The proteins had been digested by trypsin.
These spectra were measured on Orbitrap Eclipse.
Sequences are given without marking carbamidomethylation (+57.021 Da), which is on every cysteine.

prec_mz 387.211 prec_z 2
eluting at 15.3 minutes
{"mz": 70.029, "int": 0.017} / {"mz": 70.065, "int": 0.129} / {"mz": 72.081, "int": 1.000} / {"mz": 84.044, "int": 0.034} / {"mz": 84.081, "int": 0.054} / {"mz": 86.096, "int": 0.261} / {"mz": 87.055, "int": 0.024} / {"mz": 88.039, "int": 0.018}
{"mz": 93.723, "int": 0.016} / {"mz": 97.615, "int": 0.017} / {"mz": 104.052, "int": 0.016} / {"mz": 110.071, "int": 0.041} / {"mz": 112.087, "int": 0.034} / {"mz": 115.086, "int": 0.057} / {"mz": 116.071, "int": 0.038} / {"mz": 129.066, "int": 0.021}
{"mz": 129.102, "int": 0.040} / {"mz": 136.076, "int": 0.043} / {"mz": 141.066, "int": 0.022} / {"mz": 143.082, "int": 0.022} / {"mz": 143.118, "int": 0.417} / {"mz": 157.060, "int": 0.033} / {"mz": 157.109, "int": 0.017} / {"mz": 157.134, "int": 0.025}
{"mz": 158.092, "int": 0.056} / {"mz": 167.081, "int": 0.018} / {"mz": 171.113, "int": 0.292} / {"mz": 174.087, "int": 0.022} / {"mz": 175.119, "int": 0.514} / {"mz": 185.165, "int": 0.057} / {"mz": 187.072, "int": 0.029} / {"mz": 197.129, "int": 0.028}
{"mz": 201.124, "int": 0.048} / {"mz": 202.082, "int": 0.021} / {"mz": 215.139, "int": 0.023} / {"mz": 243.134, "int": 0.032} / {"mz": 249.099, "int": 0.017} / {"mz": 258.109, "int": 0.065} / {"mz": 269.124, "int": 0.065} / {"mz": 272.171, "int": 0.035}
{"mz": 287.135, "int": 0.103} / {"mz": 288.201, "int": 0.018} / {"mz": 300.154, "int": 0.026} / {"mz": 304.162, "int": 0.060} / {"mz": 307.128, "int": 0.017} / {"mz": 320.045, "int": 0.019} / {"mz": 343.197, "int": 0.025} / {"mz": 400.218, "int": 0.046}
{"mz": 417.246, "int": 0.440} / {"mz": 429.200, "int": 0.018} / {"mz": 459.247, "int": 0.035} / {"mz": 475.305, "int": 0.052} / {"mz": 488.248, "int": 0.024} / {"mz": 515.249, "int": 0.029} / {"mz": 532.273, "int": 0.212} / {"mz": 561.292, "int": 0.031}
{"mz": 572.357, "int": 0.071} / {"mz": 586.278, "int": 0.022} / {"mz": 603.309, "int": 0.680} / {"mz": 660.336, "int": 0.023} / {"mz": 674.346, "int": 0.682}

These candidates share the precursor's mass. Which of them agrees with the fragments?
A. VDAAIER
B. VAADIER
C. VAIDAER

B
The counts of b and y ions that match are 4 for A, 7 for B and 5 for C.

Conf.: secure
Fragment matches:
72.081 imm V
84.044 imm E-H2O
86.096 imm L/I
88.039 imm D
112.087 imm R-NH3
115.086 internal-AA-CO
143.082 internal-AA
143.118 a2
157.109 y1-H2O
158.092 y1-NH3
171.113 b2
175.119 y1
187.072 internal-AD
215.139 internal-IE-CO
243.134 internal-IE
258.109 internal-AAD
287.135 y2-NH3
300.154 internal-ADI
304.162 y2
400.218 y3-NH3
417.246 y3
429.200 internal-ADIE
515.249 y4-NH3
532.273 y4
586.278 y5-NH3
603.309 y5
674.346 y6